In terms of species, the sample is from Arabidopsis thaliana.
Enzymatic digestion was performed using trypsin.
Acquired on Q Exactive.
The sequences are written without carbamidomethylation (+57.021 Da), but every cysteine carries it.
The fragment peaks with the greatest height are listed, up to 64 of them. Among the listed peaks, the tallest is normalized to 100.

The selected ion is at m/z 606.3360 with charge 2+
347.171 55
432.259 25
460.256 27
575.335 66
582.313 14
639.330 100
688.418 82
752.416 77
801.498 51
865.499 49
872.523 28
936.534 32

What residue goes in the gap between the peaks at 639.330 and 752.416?
The spacing comes out at 113.086. That corresponds to leucine or isoleucine (L/I), residue mass 113.084.

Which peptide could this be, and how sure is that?
#1 GAFALIGFM(+15.99)LR - 0.99

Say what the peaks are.
ion	m/z
y5	639.330
y6-CH4SO	688.418
y6	752.416
y5-CH4SO	575.335
b4	347.171
y7-CH4SO	801.498
y7	865.499
y8	936.534
b5	460.256
a5	432.259
y4	582.313

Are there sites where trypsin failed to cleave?
None present.